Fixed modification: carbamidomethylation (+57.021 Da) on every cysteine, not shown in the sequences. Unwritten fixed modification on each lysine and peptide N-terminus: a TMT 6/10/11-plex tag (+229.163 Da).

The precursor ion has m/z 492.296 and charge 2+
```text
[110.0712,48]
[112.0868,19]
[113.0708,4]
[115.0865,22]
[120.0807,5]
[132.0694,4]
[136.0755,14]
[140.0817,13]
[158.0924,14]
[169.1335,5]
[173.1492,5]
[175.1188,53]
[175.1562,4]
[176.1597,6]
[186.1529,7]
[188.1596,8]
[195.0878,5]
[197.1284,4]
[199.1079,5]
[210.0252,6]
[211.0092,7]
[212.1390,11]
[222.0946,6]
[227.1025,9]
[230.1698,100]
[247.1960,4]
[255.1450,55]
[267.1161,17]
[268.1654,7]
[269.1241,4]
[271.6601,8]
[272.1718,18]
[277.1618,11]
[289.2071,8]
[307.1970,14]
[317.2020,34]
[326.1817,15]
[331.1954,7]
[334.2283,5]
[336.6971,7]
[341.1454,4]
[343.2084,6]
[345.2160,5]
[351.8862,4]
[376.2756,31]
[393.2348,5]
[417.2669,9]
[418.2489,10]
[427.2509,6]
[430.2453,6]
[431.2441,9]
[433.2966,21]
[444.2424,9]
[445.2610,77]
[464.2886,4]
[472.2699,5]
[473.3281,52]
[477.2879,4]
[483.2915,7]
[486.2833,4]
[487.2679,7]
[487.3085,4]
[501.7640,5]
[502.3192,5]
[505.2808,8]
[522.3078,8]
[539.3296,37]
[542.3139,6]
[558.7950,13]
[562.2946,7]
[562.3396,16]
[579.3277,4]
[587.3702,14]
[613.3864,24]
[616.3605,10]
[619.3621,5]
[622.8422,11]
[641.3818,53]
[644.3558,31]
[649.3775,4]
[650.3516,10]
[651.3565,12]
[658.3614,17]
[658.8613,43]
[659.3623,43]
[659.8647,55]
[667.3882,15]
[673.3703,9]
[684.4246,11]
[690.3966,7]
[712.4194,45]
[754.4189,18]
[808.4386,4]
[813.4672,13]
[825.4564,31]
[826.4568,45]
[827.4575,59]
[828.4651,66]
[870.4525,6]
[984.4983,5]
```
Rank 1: SQPVAPR - 0.99
Modifications: only the fixed ones
Elemental formula: C40[13C]4H75N12[15N]O12
Calculated mass: 982.5763 Da
Cleavages seen: 6 of 6
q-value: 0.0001
Protein: Methionine-R-sulfoxide reductase B3, mitochondrial (Msrb3, Q8BU85)
Residues: 80-86
Measured neutral mass: 982.577 Da
Matched peaks:
175.12: y1
272.17: y2
343.21: y3
539.33: y5
667.39: y6
317.20: b1
445.26: b2
542.31: b3
641.38: b4
712.42: b5
158.09: y1-NH3
255.15: y2-NH3
326.18: y3-NH3
522.31: y5-NH3
427.25: b2-H2O
289.21: a1
417.27: a2
613.39: a4
684.42: a5
483.29: parent-H2O++
268.17: internal PVA
112.09: imm R-NH3
230.17: cleaved tag

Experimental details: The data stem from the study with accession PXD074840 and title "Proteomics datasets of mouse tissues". The sample was prepared from Mus musculus. The sample: strain: C57BL/6N; sex: male and female mixed in TMT set. The protease used was trypsin. For these measurements the instrument was Orbitrap Exploris 240 and fragmentation was done by HCD.